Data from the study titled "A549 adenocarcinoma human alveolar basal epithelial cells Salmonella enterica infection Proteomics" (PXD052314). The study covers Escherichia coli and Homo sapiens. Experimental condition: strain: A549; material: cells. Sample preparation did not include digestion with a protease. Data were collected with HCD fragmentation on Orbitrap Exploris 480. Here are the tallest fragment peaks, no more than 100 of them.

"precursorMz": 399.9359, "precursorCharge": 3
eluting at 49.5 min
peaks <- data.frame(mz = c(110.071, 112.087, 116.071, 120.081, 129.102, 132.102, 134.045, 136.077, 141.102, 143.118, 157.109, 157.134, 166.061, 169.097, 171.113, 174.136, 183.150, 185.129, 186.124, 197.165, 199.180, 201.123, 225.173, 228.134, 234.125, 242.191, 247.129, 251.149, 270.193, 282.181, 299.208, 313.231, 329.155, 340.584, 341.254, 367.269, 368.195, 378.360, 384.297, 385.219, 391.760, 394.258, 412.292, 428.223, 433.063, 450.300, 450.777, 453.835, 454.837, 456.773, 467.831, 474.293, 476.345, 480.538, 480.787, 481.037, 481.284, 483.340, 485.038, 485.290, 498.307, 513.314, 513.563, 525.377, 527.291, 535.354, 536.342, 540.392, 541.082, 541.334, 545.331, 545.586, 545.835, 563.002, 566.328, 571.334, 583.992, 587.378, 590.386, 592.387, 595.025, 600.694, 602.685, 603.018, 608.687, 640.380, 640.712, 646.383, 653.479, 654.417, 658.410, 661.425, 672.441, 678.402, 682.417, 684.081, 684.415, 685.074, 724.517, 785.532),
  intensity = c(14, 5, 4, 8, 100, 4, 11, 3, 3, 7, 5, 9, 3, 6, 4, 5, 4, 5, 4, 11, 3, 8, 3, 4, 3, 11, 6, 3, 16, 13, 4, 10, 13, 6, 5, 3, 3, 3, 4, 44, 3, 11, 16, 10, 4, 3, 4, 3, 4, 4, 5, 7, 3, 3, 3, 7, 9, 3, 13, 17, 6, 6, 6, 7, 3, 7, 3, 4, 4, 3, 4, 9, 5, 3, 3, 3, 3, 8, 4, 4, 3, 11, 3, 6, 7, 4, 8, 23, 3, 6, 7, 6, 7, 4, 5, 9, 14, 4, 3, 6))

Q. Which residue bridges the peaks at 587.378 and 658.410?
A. Gap of 71.032 observed, consistent with residue mass 71.037 for alanine (A).

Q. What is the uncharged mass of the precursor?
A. 1196.786 Da, found by subtracting 1.00728 from the m/z and multiplying the difference by 3.

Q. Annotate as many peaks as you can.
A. [(134.045, "y1+"), (141.102, "b3-H2O++"), (169.097, "b2-NH3+"), (186.124, "b2+"), (247.129, "y2+"), (282.181, "b3-NH3+"), (299.208, "b3+"), (384.297, "a4+"), (394.258, "precursor-NH3+++"), (412.292, "b4+"), (450.300, "y8++"), (467.831, "b9-NH3++"), (474.293, "y4+"), (476.345, "b9++"), (535.354, "y10++"), (540.392, "b5+"), (587.378, "y5+"), (658.410, "y6+"), (724.517, "b7+")]

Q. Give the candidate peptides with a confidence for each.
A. KGLLKALKVLD (0.99)